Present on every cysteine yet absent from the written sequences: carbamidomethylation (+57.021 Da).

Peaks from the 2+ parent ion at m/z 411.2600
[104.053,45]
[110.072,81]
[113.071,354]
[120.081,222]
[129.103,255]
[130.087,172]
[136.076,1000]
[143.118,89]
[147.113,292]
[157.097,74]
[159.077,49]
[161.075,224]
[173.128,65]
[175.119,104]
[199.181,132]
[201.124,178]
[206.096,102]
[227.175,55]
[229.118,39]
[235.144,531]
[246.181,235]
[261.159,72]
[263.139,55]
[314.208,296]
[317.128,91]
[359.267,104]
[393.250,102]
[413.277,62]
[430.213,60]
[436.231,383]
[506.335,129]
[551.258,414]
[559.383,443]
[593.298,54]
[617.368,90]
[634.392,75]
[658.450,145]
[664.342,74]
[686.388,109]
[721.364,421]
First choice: YVSILVK
P(correct): 0.98
Chemical formula: C40H68N8O10; Calculated mass: 820.5058 Da; Precursor error: -0.5 ppm; Matched intensity: 48%; Backbone bonds with an ion: 5 of 6; Organism: Trypanosoma brucei; Measured neutral mass: 820.505 Da; Order taken from the database: S3-I4
Annotated peaks: y1-H2O at 129.103; y1-NH3 at 130.087; imm Y at 136.076; y1 at 147.113; a2 at 235.144; y2 at 246.181; b2 at 263.139; int(SIL) at 314.208; y3 at 359.267; int(VSIL) at 413.277; y5 at 559.383; y6 at 658.450

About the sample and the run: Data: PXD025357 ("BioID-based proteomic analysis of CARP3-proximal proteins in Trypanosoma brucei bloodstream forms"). Sample species: Trypanosoma brucei. The sample: material: cells; time: bloodstream form. The protease used was trypsin. Run on Q Exactive. Fragment peaks have been charge-reduced to 1+ wherever their charge could be determined.